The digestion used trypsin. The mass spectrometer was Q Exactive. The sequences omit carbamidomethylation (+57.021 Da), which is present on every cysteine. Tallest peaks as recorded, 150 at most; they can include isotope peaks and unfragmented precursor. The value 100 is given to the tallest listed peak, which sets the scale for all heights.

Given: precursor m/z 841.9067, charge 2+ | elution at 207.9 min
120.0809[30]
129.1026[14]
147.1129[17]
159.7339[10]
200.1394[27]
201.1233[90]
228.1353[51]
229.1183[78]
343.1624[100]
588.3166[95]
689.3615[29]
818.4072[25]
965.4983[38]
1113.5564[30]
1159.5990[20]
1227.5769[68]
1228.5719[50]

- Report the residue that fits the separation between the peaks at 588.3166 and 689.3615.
  The observed gap, 101.0449, agrees with the residue mass of threonine (T), 101.0477.

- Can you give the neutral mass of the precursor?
  Mass (neutral) 1681.799 Da, computed as (m/z − 1.00728) × 2.

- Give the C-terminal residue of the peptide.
  Lysine (K)

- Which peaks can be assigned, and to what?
  b3	343.1624
y5	588.3166
a2	201.1233
b2	229.1183
y10	1227.5769
LN internal	228.1353
y10 isotope	1228.5719
F immonium	120.0809
y6	689.3615
LN-CO internal	200.1394
y7	818.4072
y1	147.1129
y1-H2O	129.1026

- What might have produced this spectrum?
  DLNLDFFETPTGWK (99%)

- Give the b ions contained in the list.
  b2 and b3.

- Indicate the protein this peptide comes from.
  phosphoglucomutase (alpha-D-glucose-1,6-bisphosphate-dependent) (PGM2, B8C140, Thalassiosira pseudonana), residues 335 to 348.

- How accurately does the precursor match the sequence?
  Calculated m/z 841.9067 implies an error of 0.0 ppm.